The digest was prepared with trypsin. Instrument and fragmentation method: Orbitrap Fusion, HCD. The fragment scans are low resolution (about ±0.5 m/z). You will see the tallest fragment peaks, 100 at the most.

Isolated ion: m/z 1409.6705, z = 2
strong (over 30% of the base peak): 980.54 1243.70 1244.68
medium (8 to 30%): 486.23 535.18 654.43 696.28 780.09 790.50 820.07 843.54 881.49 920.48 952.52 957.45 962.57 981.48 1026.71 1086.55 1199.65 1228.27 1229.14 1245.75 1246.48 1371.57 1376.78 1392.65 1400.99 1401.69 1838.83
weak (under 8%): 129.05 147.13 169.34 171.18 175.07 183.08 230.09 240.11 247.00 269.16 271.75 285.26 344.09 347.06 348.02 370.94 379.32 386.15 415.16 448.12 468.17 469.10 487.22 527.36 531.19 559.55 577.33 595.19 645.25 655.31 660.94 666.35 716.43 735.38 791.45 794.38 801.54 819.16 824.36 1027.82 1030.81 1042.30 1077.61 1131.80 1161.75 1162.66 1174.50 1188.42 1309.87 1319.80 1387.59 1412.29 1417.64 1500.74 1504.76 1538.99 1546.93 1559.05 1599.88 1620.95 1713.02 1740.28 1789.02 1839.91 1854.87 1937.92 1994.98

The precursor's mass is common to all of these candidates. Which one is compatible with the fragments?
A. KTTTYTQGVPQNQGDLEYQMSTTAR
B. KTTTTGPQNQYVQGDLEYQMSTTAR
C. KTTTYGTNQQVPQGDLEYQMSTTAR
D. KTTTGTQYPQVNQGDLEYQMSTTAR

Answer: A

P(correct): 0.99
Peak annotations: 175.07: y1; 230.09: b2; 415.16: b4-NH3; 535.18: y5; 577.33: b5-H2O; 595.19: b5; 666.35: y6; 696.28: b6; 794.38: y7; 824.36: b7; 881.49: b8; 952.52: a9; 957.45: y8; 962.57: b9-H2O; 980.54: b9; 981.48: b9 isotope; 1077.61: b10; 1086.55: y9; 1199.65: y10; 1319.80: b12; 1371.57: y12; 1400.99: precursor-H2O^2; 1504.76: b14; 1838.83: y16; 1839.91: y16 isotope; 1937.92: y17; 1994.98: y18